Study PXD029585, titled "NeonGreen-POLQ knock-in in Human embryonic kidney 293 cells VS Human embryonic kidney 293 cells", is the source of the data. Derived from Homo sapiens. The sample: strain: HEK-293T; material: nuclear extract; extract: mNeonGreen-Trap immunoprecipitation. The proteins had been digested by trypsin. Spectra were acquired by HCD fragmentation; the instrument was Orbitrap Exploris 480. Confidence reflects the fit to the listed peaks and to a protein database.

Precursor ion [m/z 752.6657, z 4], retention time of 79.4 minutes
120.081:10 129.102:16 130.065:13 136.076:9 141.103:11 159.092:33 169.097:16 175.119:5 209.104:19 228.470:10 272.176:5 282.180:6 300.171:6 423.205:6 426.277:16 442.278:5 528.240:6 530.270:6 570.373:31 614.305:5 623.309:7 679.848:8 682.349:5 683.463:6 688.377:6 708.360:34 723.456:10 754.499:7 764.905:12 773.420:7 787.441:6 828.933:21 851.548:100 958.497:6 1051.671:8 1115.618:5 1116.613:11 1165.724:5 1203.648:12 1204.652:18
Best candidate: AHNGSLQHLTWLGLQWNSLPALPGIRK (confident, 99%)
Modifications: none
Molecular formula: C138H215N41O35
Theoretical neutral mass: 3006.6304 Da
Precursor error: +1.1 ppm
Share of listed intensity explained: 73%
Neutral mass: 3006.634 Da
Residues the ladder does not order: A1-H2, N3-H8, W16-N17, S18-L19, P23-K27
Identified fragments: 851.548 -> y8, 708.360 -> b13++, 159.092 -> immonium W, 570.373 -> y5, 828.933 -> b15++, 209.104 -> b2, 129.102 -> y1-H2O, 426.277 -> y8++, 169.097 -> internal PA, 764.905 -> b14++, 141.103 -> internal PA-CO, 679.848 -> b12++, 1051.671 -> y10, 623.309 -> b11++, 754.499 -> y7, 300.171 -> internal WL, 530.270 -> b10++, 958.497 -> b9, 423.205 -> b8++, 282.180 -> internal LPA, 683.463 -> y6, 272.176 -> internal WL-CO, 614.305 -> b11-H2O++